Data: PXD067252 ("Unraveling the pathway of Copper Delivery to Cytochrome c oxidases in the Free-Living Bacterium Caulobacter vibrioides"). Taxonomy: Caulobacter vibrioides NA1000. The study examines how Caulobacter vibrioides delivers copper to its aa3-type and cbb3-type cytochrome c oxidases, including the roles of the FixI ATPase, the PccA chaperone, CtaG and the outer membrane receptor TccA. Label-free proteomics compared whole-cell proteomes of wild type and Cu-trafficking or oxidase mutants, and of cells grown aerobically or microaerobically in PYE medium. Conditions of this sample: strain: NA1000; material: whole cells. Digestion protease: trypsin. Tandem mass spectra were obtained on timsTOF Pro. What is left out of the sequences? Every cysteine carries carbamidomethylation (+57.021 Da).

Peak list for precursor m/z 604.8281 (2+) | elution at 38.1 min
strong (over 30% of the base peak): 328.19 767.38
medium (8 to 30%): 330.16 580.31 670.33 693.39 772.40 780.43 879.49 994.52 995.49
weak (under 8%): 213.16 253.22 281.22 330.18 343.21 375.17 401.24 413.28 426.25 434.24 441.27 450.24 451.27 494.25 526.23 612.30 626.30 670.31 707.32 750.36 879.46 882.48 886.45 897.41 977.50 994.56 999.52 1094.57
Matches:
1) TIDVSIEYLR (99%)
Mods: none
Precursor error: -2.7 ppm
Explained intensity: 26%
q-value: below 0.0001
Organism: Caulobacter vibrioides
Measured neutral mass: 1207.642 Da
Residues the ladder does not order: T1-I2, Y8-R10
Ion assignments:
330.16 → b3
434.24 → y3-NH3
451.27 → y3
580.31 → y4
693.39 → y5
780.43 → y6
879.49 → y7
977.50 → y8-NH3
994.52 → y8
Likely co-fragmented peptide: LVDLPGYGFAR [z=2] - b2 213.16, b3 328.19, b4 441.27, y4 450.24, y6 670.33, y7 767.38, y9 995.49, y10 1094.57